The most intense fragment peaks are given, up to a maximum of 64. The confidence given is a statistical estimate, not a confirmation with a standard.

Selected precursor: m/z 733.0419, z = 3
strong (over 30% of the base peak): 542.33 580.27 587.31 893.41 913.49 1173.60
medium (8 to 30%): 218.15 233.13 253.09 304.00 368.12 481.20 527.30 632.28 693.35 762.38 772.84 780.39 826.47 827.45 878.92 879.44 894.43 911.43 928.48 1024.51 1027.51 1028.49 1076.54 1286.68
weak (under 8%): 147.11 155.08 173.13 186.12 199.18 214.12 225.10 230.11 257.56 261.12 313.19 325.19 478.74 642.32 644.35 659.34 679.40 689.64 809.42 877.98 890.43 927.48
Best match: DHDIVISMLPYSFHPQVAK
Estimated confidence: 0.99
PTMs: none
Monoisotopic mass: 2196.1038 Da
Source protein: Alpha-aminoadipic semialdehyde synthase, mitochondrial isoform X1 (aass, A0AC58IVD6)
Residues: 555-573
Organism: Danio rerio
Observed mass: 2196.104 Da
Order not shown by the fragments: D1-H2, P15-V17
Explained peaks: y1 (147.11), y2 (218.15), a2 (225.10), int(PY-28) (233.13), b2 (253.09), int(PY) (261.12), int(PQV) (325.19), b3 (368.12), b4 (481.20), y5 (542.33), b5 (580.27), y10(2+) (587.31), int(PYSFH) (632.28), y6 (679.40), b6 (693.35), b7-18 (762.38), b7 (780.39), y14(2+) (809.42), y7 (826.47), b8-18 (893.41), b8 (911.43), y8 (913.49), b9 (1024.51), y9 (1076.54), y10 (1173.60), y11 (1286.68)

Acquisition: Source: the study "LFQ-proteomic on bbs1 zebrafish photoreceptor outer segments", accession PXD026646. The sample derives from Danio rerio. Study of the role of Bbs1/BBSome in zebrafish photoreceptor outer segment protein composition. Outer segments were mechanically isolated and sucrose-gradient enriched from adult (5 month) zygotic bbs1 mutants and wild-type sibling controls (4 pooled samples each) and analysed by label-free quantitative proteomics. Proteolysis: trypsin. MS instrument: Q Exactive HF | fragmentation: HCD.